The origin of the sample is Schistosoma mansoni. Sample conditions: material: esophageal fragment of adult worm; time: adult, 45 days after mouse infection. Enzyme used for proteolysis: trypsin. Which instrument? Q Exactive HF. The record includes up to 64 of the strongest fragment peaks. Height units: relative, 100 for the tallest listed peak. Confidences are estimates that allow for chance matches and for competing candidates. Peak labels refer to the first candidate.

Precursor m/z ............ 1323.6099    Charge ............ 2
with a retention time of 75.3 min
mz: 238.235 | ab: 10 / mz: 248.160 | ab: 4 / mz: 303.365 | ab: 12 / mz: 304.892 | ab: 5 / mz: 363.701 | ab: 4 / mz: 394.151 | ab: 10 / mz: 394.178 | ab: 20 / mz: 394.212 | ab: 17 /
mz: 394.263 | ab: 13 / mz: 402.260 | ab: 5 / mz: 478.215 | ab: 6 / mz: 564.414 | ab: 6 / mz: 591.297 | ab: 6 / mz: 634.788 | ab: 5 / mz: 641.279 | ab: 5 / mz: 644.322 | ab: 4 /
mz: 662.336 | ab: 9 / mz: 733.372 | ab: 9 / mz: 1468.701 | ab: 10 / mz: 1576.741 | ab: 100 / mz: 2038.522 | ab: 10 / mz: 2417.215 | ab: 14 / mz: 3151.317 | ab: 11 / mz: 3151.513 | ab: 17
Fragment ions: 248.160 y2; 478.215 y4; 591.297 y5; 662.336 y6; 733.372 y7; 1468.701 y13; 644.322 y6-H2O
First choice: GGESVSQAEWFTETQYLAAIDDTK
Confidence: 90%
PTMs: none | Molecular formula: C116H172N28O43 | Calculated monoisotopic mass: 2645.2133 Da | Precursor error: -3.0 ppm | Intensity explained: 16% | From protein: Kinesin heavy chain (A0A3Q0KBF8) | Protein's organism: Schistosoma mansoni | Precursor neutral mass: 2645.205 Da